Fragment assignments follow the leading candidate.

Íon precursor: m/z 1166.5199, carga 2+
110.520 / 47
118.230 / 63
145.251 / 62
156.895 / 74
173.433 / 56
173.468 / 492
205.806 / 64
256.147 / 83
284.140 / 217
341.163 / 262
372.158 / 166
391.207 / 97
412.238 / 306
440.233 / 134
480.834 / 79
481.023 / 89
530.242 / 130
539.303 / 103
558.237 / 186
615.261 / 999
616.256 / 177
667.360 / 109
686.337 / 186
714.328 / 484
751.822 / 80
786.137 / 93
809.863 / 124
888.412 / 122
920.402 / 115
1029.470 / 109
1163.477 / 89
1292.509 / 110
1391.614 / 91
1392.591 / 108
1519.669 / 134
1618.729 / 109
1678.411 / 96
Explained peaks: 920.402 (y_7); 1163.477 (y_9); 1292.509 (y_10); 1391.614 (y_11); 1519.669 (y_12); 1618.729 (y_13); 809.863 (y_13^2); 1029.470 (y_17^2); 372.158 (b_3); 558.237 (b_4); 615.261 (b_5); 714.328 (b_6); 751.822 (y_12-NH3^2); 530.242 (a_4); 686.337 (a_6); 256.147 (internal PW-CO); 284.140 (internal PW); 341.163 (internal PWG); 440.233 (internal PWGV); 539.303 (internal PWGVV); 667.360 (internal PWGVVQ)
Possible peptides:
* [Gln->pyro-Glu]-QYPWGVVQVENENHC[Carboxymethyl]DFVK | 99%
Modifications: cyclisation to pyroglutamate on the N-terminus and carboxymethylation on C15 | Molecular formula: C105H146N26O33S | Calculated mass: 2331.0266 Da | Precursor error: -0.6 ppm | Matched intensity: 66% | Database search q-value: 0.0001 | Precursor neutral mass: 2331.025 Da

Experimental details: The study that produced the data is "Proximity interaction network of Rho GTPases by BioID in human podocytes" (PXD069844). The sample material stems from Homo sapiens. The sample: material: immortalized podocytes, streptavidin pulldown; treatment: BioID bait Rac1; genotype: wild type. Protease used: trypsin. Instrument used: Orbitrap Fusion.